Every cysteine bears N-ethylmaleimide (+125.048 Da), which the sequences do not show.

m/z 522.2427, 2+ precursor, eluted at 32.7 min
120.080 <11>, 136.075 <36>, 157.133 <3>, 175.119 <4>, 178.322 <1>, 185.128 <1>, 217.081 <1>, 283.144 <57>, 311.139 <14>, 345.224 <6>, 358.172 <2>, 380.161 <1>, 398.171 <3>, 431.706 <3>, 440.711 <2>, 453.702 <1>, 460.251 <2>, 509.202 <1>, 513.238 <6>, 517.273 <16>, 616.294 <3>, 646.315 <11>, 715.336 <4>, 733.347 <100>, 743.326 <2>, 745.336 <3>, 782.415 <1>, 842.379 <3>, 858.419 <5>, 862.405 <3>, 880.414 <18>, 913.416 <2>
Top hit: YFSEGDAVR [99%]
PTMs: none | Explained intensity: 92% | Order not fixed by the main ion series: A7-V8
Labelled peaks:
immonium F	120.080
immonium Y	136.075
y1	175.119
SE internal	217.081
a2	283.144
b2	311.139
y3	345.224
y7-H2O(2+)	358.172
b3-H2O	380.161
b3	398.171
y8-H2O(2+)	431.706
y8(2+)	440.711
y4	460.251
b4-H2O	509.202
p-H2O(2+)	513.238
y5	517.273
y6	646.315
y7-H2O	715.336
y7	733.347
y8-H2O	862.405
y8	880.414

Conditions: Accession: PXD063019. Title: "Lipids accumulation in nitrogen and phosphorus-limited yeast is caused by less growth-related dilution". The study covers Yarrowia lipolytica and Rhodotorula toruloides. Experimental condition: strain: IFO0880; material: cells; method: label-free data-dependent acquisition, Orbitrap Fusion Lumos. Proteins were digested with trypsin. Precursors were fragmented using HCD.